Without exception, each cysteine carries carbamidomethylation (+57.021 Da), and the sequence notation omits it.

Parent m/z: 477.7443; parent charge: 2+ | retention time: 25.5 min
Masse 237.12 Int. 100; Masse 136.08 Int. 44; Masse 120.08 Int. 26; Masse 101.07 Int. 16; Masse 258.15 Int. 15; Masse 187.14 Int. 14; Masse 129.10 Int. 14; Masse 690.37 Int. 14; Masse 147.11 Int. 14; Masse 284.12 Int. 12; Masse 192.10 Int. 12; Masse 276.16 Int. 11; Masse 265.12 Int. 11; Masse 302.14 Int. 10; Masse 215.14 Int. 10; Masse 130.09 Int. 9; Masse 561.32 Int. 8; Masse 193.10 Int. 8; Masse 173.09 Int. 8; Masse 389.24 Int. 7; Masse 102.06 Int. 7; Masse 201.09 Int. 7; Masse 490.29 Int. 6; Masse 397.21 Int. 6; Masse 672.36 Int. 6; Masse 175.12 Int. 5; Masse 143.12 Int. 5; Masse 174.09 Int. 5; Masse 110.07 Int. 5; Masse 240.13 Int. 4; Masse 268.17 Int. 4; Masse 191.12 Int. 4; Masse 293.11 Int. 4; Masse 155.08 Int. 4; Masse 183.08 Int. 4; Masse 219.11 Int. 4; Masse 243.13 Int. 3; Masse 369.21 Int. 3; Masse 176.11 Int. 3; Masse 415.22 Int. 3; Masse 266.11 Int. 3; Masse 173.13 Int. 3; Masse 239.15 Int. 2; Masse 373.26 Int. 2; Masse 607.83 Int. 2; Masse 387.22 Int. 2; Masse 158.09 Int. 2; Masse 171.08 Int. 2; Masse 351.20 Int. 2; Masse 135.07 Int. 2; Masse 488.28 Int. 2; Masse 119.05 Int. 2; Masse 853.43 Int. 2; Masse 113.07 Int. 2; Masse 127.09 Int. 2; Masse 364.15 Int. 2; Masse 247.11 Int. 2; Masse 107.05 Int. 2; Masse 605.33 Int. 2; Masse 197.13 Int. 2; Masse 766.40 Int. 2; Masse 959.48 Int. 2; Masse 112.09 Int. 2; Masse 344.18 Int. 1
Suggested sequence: TYEATLEK
Chance of being right: 99%
Modifications: none; Formula: C42H67N9O16; Calculated monoisotopic mass: 953.4706 Da; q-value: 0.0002; From protein: Albumin (ALB, P35747); Residues: 375-382; Species: Equus caballus; Measured neutral mass: 953.474 Da; Order not shown by the fragments: none
Peak labels: y1 (147.11) | y2 (276.16) | y3 (389.24) | y4 (490.29) | y5 (561.32) | y6 (690.37) | y7 (853.43) | b2 (265.12) | y1-H2O (129.10) | y1-NH3 (130.09) | y2-H2O (258.15) | y6-H2O (672.36) | b2-H2O (247.11) | a2 (237.12) | int(AT-H2O) (155.08) | int(AT) (173.09) | int(EA-H2O) (183.08) | int(TL-CO) (187.14) | int(TL-H2O) (197.13) | int(EA) (201.09) | int(TL) (215.14) | int(LE) (243.13) | int(EAT-H2O) (284.12) | int(YE) (293.11) | int(EAT) (302.14) | int(TLE) (344.18) | int(YEA) (364.15) | int(EATL) (415.22) | imm E (102.06) | imm Y (136.08)

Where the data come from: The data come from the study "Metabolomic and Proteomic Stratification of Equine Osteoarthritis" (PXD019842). Taxonomy: Equus caballus. The sample: material: synovial fluid; extract: native (no depletion). Digested with trypsin. Measurements were performed with Q Exactive as the instrument.